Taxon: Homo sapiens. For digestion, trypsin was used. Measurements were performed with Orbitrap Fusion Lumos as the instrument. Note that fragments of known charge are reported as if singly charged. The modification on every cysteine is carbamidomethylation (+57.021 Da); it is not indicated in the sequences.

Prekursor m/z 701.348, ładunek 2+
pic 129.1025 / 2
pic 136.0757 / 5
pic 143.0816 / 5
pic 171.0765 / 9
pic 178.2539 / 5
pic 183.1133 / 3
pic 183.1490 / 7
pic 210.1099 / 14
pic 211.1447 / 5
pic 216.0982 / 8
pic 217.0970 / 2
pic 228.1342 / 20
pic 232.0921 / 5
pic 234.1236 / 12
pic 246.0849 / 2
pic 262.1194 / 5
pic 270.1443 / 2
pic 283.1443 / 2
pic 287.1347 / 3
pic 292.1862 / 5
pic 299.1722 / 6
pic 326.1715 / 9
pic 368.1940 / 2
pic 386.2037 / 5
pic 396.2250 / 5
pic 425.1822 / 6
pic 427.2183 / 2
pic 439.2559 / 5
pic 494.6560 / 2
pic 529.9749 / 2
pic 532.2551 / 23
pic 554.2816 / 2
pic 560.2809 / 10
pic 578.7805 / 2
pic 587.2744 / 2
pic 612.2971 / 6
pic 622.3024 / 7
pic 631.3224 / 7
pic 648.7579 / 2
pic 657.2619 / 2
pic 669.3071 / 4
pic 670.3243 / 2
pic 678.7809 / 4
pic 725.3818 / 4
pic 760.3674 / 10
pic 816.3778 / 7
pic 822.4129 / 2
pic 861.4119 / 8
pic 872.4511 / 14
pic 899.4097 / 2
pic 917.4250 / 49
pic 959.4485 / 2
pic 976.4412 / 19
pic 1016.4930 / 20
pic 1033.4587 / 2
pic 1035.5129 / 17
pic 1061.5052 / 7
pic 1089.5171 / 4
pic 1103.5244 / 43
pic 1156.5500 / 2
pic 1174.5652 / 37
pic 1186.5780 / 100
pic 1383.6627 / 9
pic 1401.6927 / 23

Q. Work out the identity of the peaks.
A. 292.1862: y2 +HK[+8.0142] | 439.2559: y3 +F | 554.2816: y4 +D | 669.3071: y5 +D | 816.3778: y6 +F | 917.4250: y7 +T | 1016.4930: y8 +V | 1103.5244: y9 +S | 1174.5652: y10 +A | 228.1342: b3 +GAV | 299.1722: b4 +A | 386.2037: b5 +S | 899.4097: y7-H2O | 1156.5500: y10-H2O | 578.7805: y10-H2O 2+ | 368.1940: b5-H2O | 1401.6927: p

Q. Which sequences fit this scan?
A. {"GAVASVTFDDFHK[+8.0142]": 0.99}

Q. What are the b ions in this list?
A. b3, b4 and b5.